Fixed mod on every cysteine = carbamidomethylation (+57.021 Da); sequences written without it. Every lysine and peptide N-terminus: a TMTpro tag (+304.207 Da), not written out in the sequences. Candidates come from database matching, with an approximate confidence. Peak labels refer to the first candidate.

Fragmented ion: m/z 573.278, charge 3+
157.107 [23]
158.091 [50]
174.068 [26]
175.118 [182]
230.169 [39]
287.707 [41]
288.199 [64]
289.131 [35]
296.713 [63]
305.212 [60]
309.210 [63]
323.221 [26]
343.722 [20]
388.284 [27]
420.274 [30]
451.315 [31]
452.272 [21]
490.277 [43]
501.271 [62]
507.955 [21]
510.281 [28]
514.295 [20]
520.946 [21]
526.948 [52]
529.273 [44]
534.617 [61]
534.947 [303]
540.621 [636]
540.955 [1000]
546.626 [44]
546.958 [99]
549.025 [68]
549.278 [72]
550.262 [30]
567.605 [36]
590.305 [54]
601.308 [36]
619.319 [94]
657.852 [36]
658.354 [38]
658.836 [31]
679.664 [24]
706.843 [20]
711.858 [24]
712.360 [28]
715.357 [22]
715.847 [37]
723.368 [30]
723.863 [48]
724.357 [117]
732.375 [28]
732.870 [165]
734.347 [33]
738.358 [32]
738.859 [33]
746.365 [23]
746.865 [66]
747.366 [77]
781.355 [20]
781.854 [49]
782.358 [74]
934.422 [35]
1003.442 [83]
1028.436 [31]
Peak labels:
* 175.118 = y1
* 490.277 = y4
* 619.319 = y5
* 734.347 = y6
* 934.422 = y8
* 309.210 = b2(2+)
* 550.262 = b6(2+)
* 706.843 = b9(2+)
* 157.107 = y1-H2O
* 158.091 = y1-NH3
* 289.131 = y2-NH3
* 601.308 = y5-H2O
* 1003.442 = y9-H3PO4
* 343.722 = b3-H3PO4(2+)
* 501.271 = b6-H3PO4(2+)
* 657.852 = b9-H3PO4(2+)
* 723.368 = b10-H3PO4(2+)
* 540.621 = parent-H3PO4(3+)
* 567.605 = parent-NH3(3+)
* 305.212 = whole tag
* 540.955 = parent-H3PO4(3+) iso1
* 658.354 = b9-H3PO4(2+) iso1
Candidate: RRS[+79.9663]AEDELAMR - very strong, 99%
Modifications: phosphorylation on S3 | Calculated mass: 1716.8303 Da | Order taken from the database: R1-R2, A4-E5, L8-A9

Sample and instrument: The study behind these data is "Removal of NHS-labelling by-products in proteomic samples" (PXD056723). Organisms in this study: Homo sapiens and Bos taurus. The proteins had been digested by trypsin. Fragmentation was carried out by HCD, with Orbitrap Ascend as the instrument.